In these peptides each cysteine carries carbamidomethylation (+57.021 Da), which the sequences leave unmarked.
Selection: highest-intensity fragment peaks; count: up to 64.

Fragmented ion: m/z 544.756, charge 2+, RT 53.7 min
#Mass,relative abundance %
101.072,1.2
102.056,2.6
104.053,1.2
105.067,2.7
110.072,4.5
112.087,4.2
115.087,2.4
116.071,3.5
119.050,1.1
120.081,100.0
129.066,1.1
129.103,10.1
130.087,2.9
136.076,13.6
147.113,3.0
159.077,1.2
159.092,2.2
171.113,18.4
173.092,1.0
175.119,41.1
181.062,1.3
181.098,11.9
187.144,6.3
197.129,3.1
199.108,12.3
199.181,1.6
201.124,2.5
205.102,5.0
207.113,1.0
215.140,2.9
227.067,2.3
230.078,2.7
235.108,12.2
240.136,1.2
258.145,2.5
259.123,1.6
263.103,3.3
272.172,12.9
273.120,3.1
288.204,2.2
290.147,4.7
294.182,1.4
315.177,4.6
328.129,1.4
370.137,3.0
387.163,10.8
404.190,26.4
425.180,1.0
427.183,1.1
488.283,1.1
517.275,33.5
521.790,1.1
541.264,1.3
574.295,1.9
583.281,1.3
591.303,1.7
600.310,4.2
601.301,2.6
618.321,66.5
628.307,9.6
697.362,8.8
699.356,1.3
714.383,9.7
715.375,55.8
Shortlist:
1. (-17.03)-QDFPTINDR (confidence 0.99)
PTMs: cyclisation to pyroglutamate on the N-terminus | Molecular formula: C47H69N13O17 | Theoretical neutral mass: 1087.4934 Da | Intensity explained: 78% | Bonds covered: 7 of 8 | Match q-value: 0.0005
Annotation: 101.072 (imm Q), 112.087 (imm R-17), 120.081 (imm F), 171.113 (int. PT-28), 175.119 (y1), 181.098 (int. PT-18), 187.144 (int. TI-28), 197.129 (int. TI-18), 199.108 (int. PT), 215.140 (int. TI), 227.067 (b2), 230.078 (int. ND), 235.108 (int. DF-28), 263.103 (int. DF), 273.120 (y2-17), 290.147 (y2), 387.163 (y3-17), 404.190 (y3), 517.275 (y4), 541.264 (int. PTIND), 600.310 (y5-18), 601.301 (y5-17), 618.321 (y5), 697.362 (y6-18), 715.375 (y6)

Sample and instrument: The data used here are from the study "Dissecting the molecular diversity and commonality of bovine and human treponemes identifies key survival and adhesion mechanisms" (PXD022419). Recorded for this sample: material: cell pellet. Cleaved with trypsin. Which instrument? Q Exactive.